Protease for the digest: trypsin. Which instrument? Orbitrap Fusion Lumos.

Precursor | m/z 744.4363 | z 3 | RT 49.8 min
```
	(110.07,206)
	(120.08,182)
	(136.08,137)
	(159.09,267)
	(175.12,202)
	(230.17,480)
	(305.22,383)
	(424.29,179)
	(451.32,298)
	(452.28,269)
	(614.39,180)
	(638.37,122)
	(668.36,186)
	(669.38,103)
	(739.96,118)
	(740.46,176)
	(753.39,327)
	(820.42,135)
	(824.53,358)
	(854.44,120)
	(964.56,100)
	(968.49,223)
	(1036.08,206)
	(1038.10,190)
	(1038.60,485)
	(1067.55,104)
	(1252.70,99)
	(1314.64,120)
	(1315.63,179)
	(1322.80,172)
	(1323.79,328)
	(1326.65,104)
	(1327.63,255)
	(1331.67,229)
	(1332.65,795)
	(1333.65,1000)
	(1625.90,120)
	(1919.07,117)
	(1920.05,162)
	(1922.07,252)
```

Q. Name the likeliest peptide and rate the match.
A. (tmtpro)-FWDASGVALRPLYK(tmtpro)
Probability: 0.99

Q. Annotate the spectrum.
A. 451.32 -> y1, 614.39 -> y2, 824.53 -> y4, 739.96 -> y11^2+, 452.28 -> b1, 638.37 -> b2, 753.39 -> b3, 968.49 -> b6, 1067.55 -> b7, 424.29 -> a1, 120.08 -> imm. F, 136.08 -> imm. Y, 159.09 -> imm. W, 305.22 -> cleaved tag, 740.46 -> y11^2+ isotope

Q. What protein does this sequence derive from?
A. Lethal(2) giant larvae protein homolog 1 (Llgl1, Q80Y17), residues 458 to 471.

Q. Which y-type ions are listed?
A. y1, y2, y4 and y11.

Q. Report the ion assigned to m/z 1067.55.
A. The identity of the m/z 1067.55 peak is b7: the first 7 residues (FWDASGV), charge 1+.